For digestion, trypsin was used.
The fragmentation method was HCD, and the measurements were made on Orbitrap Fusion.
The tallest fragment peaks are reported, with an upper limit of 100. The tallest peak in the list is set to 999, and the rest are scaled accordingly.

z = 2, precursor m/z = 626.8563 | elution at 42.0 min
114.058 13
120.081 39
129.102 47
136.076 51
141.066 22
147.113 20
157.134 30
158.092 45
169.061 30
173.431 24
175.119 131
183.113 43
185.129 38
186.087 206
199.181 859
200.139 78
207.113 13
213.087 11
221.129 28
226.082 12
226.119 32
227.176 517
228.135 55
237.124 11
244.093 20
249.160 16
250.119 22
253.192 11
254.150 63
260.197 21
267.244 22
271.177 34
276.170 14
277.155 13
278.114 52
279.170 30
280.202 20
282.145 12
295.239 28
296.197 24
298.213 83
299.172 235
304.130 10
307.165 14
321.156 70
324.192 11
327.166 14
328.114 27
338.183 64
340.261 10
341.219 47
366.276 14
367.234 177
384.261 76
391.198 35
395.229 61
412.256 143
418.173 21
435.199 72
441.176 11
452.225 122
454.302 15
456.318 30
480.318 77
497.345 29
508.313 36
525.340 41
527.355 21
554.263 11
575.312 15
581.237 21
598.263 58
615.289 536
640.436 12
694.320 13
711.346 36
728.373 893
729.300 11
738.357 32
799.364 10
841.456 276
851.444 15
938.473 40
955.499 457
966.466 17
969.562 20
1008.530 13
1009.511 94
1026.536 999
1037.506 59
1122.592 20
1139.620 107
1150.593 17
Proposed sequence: LLANILYNYR
ID confidence: 0.99
Modified residues: none | Error: +0.4 ppm | Explained intensity: 84%
Assignments: 175.12 y1 +R | 338.18 y2 +Y | 452.23 y3 +N | 615.29 y4 +Y | 728.37 y5 +L | 841.46 y6 +I | 955.50 y7 +N | 1026.54 y8 +A | 1139.62 y9 +L | 227.18 b2 +LL | 298.21 b3 +A | 412.26 b4 +N | 525.34 b5 +I | 158.09 y1-NH3 | 321.16 y2-NH3 | 435.20 y3-NH3 | 598.26 y4-NH3 | 711.35 y5-NH3 | 938.47 y7-NH3 | 1009.51 y8-NH3 | 1122.59 y9-NH3 | 280.20 b3-H2O | 395.23 b4-NH3 | 508.31 b5-NH3 | 199.18 a2 | 384.26 a4 | 497.35 a5 | 157.13 LA-CO internal | 185.13 LA internal | 186.09 AN internal | 200.14 NI-CO internal | 228.14 NI internal | 249.16 LY-CO internal | 250.12 YN-CO internal | 277.16 LY internal | 278.11 YN internal | 299.17 LAN internal | 341.22 NIL internal | 391.20 LYN internal | 441.18 YNY internal | 554.26 LYNY internal | 136.08 imm Y